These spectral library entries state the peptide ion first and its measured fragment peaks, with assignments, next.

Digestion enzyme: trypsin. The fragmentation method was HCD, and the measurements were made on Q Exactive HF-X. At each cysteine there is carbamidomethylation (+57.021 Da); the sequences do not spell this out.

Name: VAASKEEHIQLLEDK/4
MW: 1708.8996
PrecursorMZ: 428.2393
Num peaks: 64
101.073 6 imm Q
102.057 6 imm E
110.073 9 imm H
115.089 24
117.104 24
120.083 16
129.104 44 y_1-H2O
130.088 20 y_1-NH3
136.078 9
143.084 20
143.120 40 a_2
147.115 36 y_1
170.063 12
171.115 17 b_2
185.168 16
187.110 19
197.131 6
200.142 6
211.111 19
216.137 6
228.138 50
242.153 12 b_3
244.169 10
260.201 15
262.144 24 y_2
294.186 10
353.185 6
370.724 18
371.192 12
373.176 10 y_3-H2O
377.185 7
389.188 8
389.246 10
391.189 8 y_3
401.182 11
410.196 6
484.275 6
490.267 10 y_12+++
497.758 7
500.278 8
504.274 10 y_4
509.280 10
513.946 13 y_13+++
517.305 18
524.279 15
537.626 18 y_14+++
548.254 21
554.302 6
608.314 6
617.361 11 y_5
620.311 5
630.391 100
637.367 21
638.322 6
691.380 6 y_11++
708.402 6
728.395 7 y_6-NH3
734.896 11 y_12++
741.425 31
745.421 10 y_6
753.363 8
758.451 35
819.377 7
820.378 10
Confidence: 0.99

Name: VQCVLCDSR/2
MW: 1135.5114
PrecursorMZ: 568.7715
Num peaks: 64
101.042 4
102.057 3
117.104 28
128.109 2
129.068 9
133.045 4 imm C(cam)
147.078 4
173.131 6
175.122 7 y_1
194.085 5
200.142 4 a_2
201.126 5
211.111 20 b_2-NH3
217.049 3
228.138 38 b_2
232.115 9 internal-CV-CO
232.143 4
240.101 9
244.217 100
258.113 4
260.111 8 internal-CV
262.123 2
262.155 38 y_2
272.074 5
297.159 8
300.953 5
343.148 3
354.146 3
371.142 10 b_3-NH3
373.197 3 internal-CVL
377.185 6 y_3
388.171 14 b_3
396.230 5
411.169 9
432.263 8
437.181 3
482.204 3
484.221 2
495.249 7
510.231 15 y_8-H2O++
520.187 3 y_4-NH3
537.216 24 y_4
551.243 5
563.304 4
564.304 6
565.306 9
634.345 6
635.346 10
636.348 12
637.343 3
650.302 37 y_5
707.379 3
749.373 26 y_6
763.404 5
764.408 7
818.395 3
877.454 7
878.452 15
892.376 4 y_7-NH3
909.404 90 y_7
909.615 3
936.390 5
1020.437 10 y_8-NH3
1037.453 7
Confidence: 0.99

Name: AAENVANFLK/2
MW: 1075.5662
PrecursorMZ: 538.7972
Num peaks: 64
102.057 28 imm E
104.055 21
110.073 15
115.089 74 a_2
120.083 54 imm F
129.104 48 y_1-H2O
130.088 22 y_1-NH3
136.078 52
143.084 77 b_2
143.120 16 internal-VA-CO
147.115 55 y_1
157.136 47
159.094 13
171.115 9 internal-VA
173.095 17 internal-AE-CO
175.122 17
185.131 12
186.090 12 internal-AN
186.126 11
201.090 16 internal-AE
201.126 13
204.137 12
219.083 10
219.153 10
226.085 16
229.121 15
242.001 11
244.093 16
247.079 11
260.201 21 y_2
261.160 28
272.129 11 b_3
280.133 9
297.158 9
310.181 29
325.157 13
327.019 11
333.161 24 internal-ANF
341.151 10
376.189 10
386.166 9
407.272 19 y_3
440.218 13
463.255 15
485.239 11 b_5
489.275 16
519.261 9
521.320 32 y_4
550.346 9
588.343 14
592.354 100 y_5
632.347 9
633.371 19
691.423 34 y_6
752.400 17
805.467 48 y_7
831.444 14
836.438 10
862.442 9
880.454 9
916.501 9 y_8-H2O
917.492 12 y_8-NH3
934.512 33 y_8
946.479 13
Confidence: 0.99

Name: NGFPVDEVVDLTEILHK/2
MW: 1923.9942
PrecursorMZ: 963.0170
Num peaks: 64
120.083 70 imm F
133.088 6
136.078 5
144.079 4 a_2
147.114 6 y_1
169.136 17 internal-PV-CO
172.074 49 b_2
197.132 12 internal-PV
221.095 5
245.133 4 internal-FP
260.106 6
266.165 5 y_2-H2O
274.122 6
284.175 17 y_2
291.149 6 a_3
300.943 15
301.133 6 b_3-H2O
302.118 13 b_3-NH3
312.159 25 internal-PVD
319.145 100 b_3
334.182 12
344.151 4 internal-VDE
373.189 4
397.261 14 y_3
405.218 6
416.200 5 b_4
419.023 5
441.203 20 internal-PVDE
486.314 4
510.344 8 y_4
512.283 5
515.269 4 b_5
540.274 21 internal-PVDEV
543.330 8
600.321 4
639.358 10 y_11-H2O++
705.890 4 y_12++
740.440 14 y_6
754.366 7
794.939 5 y_14-H2O++
795.442 5 y_14-NH3++
803.949 80 y_14++
853.525 11 y_7
877.474 9 y_15++
877.987 6
900.514 5
968.555 30 y_8
1067.620 37 y_9
1166.695 15 y_10
1167.683 6
1186.653 5
1187.648 9
1188.665 10
1258.699 10
1295.733 13 y_11
1405.757 7
1406.763 9
1410.759 22 y_12
1477.814 10
1478.777 6
1509.819 7 y_13
1510.846 5
1588.870 5 y_14-H2O
1606.892 58 y_14
Confidence: 0.99

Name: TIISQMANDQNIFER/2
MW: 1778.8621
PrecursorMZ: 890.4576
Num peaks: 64
101.073 13 imm Q
110.073 5
120.082 14 imm F
129.104 13
136.078 10
143.120 6
147.115 9
158.095 7 y_1-NH3
169.136 6
175.122 35 y_1
186.090 6 internal-AN
187.147 76 a_2
197.131 8 b_2-H2O
201.126 19 internal-IS
215.142 100 b_2
216.102 16 internal-SQ
226.122 6
227.179 5 internal-II
229.121 9
233.169 7 internal-IF-CO
261.163 7 internal-IF
296.199 6
300.936 22
304.166 17 y_2
310.217 6 b_3-H2O
311.176 10 internal-ISQ-H2O
328.228 18 b_3
329.186 15 internal-ISQ
347.144 6 internal-SQM
376.189 15
385.262 5
397.251 7 b_4-H2O
406.234 6
412.227 7
415.262 7 b_4
418.182 6 internal-SQMA
451.236 45 y_3
470.214 11
525.311 6 b_5-H2O
564.327 10 y_4
614.306 9
674.339 8
678.370 15 y_5
806.427 23 y_6
872.447 5
873.427 9
921.459 18 y_7
924.436 13
939.455 5
1016.532 6
1035.500 49 y_8
1037.533 15
1041.682 8
1062.525 5
1063.526 7
1089.511 6 y_9-NH3
1106.538 73 y_9
1136.589 8
1237.582 52 y_10
1348.616 9 y_11-NH3
1365.645 15 y_11
1435.636 7 y_12-NH3
1452.674 48 y_12
1565.757 12 y_13
Confidence: 0.90